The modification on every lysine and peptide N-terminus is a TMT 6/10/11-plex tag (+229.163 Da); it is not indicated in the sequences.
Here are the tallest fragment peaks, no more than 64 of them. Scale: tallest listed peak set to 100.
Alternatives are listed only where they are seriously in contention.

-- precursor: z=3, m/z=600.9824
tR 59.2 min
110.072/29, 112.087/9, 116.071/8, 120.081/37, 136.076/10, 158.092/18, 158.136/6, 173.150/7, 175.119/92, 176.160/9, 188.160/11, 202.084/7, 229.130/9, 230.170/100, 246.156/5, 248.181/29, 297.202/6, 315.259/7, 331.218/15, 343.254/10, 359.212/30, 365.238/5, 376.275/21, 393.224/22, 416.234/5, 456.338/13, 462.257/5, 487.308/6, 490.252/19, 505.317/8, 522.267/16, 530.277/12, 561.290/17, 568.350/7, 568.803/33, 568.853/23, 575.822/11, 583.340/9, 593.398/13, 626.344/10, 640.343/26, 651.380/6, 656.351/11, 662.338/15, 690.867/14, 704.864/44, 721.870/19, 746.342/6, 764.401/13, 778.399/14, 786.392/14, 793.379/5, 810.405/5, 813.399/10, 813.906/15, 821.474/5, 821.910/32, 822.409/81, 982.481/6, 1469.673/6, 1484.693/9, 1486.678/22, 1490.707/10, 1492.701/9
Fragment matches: y_1+ +R 175.12, y_2+ +A 246.16, y_3+ +F 393.22, y_4+ +E 522.27, y_9++ 656.35, y_10++ +M 721.87, b_1+ +E 359.21, b_2+ +M 490.25, b_3+ +A 561.29, b_4+ +T 662.34, b_5+ +M 793.38, b_6++ +K 575.82, b_7++ +E 640.34, b_8++ +E 704.86, b_9++ +F 778.40, y_1-NH3+ 158.09, y_2-NH3+ 229.13, a_1+ 331.22, a_2+ 462.26, internal KE 487.31, R-NH3 immonium 112.09, F immonium 120.08, whole tag 230.17
Top candidate: EMATMKEEFAR (very high)
Formula: C72[13C]8H131N17[15N]2O23S2
Calculated monoisotopic mass: 1799.9316 Da
Explained intensity: 49%
Source protein: Myosin-7 (MYH7, Q8MJU9)
Organism: Equus caballus
Observed mass: 1799.925 Da
Stretches of unproven order: none

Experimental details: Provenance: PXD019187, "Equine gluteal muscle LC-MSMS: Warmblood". Taxonomy: Equus caballus. Recorded for this sample: strain: Warmblood; material: gluteus medius muscle; mixed groups: myofibrillar myopathy and control horses in one TMT10 set; extract: RIPA buffer protein extract, tryptic peptides. Digestion: trypsin. Spectra from Q Exactive HF.